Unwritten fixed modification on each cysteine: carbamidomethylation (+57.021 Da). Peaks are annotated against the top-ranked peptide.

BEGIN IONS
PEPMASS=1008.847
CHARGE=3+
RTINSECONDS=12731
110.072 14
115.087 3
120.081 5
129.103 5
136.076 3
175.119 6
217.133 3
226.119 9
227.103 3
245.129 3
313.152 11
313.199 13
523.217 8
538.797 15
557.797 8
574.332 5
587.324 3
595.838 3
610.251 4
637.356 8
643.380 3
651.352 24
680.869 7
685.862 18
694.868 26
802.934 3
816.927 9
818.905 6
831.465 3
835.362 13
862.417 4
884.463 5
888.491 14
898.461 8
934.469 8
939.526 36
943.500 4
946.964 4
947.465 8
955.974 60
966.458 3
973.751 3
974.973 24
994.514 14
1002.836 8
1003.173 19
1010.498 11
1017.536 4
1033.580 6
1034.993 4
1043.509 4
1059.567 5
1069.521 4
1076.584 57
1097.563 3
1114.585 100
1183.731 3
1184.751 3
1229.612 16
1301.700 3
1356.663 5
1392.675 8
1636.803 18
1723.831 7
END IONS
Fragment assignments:
| m/z | ion |
|---|---|
| 110.07 | imm(H) |
| 120.08 | imm(F) |
| 129.10 | a1 |
| 136.08 | imm(Y) |
| 175.12 | y1 |
| 217.13 | PF-CO internal |
| 226.12 | PQ internal |
| 227.10 | PE internal |
| 245.13 | PF internal |
| 313.15 | PQS internal |
| 313.20 | b2 |
| 523.22 | PFYD internal |
| 538.80 | b9^2 |
| 557.80 | y11^2 |
| 574.33 | y5 |
| 587.32 | b10^2 |
| 651.35 | b11^2 |
| 685.86 | b12-H2O^2 |
| 694.87 | b12^2 |
| 816.93 | b14^2 |
| 818.91 | y15^2 |
| 831.47 | y8 |
| 862.42 | y16^2 |
| 888.49 | y9 |
| 898.46 | b15^2 |
| 939.53 | b8 |
| 946.96 | b16-H2O^2 |
| 947.47 | b16-NH3^2 |
| 955.97 | b16^2 |
| 966.46 | y18-NH3^2 |
| 974.97 | y18^2 |
| 1002.84 | precursor-H2O^3 |
| 1003.17 | precursor-NH3^3 |
| 1017.54 | y10 |
| 1034.99 | y19-NH3^2 |
| 1043.51 | y19^2 |
| 1059.57 | b9-NH3 |
| 1076.58 | b9 |
| 1097.56 | y11-NH3 |
| 1114.59 | y11 |
| 1229.61 | y12 |
| 1301.70 | b11 |
| 1356.66 | y25^2 |
| 1392.68 | y13 |
| 1636.80 | y15 |
| 1723.83 | y16 |
What it could be:
  (+43.01)-IRPLTSLDHPQSPFYDPEGGSITQVAR - almost certain, 99%
Modified residues: carbamylation on the N-terminus; Bond coverage: 14 of 26; From protein: Spondin-1 (SPON1, Q9HCB6); Protein positions: 376-402; Measured neutral mass: 3023.519 Da

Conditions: Sample source (organism): Homo sapiens. Proteins were proteolysed with trypsin. Peptides were fragmented with HCD.